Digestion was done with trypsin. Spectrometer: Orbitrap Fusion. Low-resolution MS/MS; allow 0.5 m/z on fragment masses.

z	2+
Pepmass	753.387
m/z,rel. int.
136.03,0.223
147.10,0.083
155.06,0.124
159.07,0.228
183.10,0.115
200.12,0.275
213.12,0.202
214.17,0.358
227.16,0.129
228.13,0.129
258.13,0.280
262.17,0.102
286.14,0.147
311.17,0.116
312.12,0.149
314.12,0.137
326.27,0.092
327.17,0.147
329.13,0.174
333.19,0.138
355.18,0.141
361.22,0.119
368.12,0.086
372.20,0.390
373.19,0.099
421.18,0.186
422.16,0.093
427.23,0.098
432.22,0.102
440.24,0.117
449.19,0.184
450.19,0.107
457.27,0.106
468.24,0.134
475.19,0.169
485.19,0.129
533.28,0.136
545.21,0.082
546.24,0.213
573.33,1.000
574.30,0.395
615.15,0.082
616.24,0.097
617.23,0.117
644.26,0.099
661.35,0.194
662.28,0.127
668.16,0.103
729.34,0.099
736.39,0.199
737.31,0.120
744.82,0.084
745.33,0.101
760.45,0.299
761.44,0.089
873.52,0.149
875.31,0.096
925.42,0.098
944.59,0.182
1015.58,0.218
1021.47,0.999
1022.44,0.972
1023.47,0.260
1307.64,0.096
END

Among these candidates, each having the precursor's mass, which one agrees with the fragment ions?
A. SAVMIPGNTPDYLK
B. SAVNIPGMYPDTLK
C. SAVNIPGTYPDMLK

Candidate B. b and y ions matched: 4 for A, 9 for B and 6 for C.

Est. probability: 0.99
Peak assignments: 136.03 [imm(Y)], 147.10 [y1], 159.07 [b2], 258.13 [b3], 355.18 [b4-NH3], 361.22 [y3], 372.20 [b4], 373.19 [b4 13C], 457.27 [a5], 468.24 [b5-NH3], 485.19 [b5], 573.33 [y5], 574.30 [y5 13C], 736.39 [y6], 737.31 [y6 13C], 1021.47 [y9]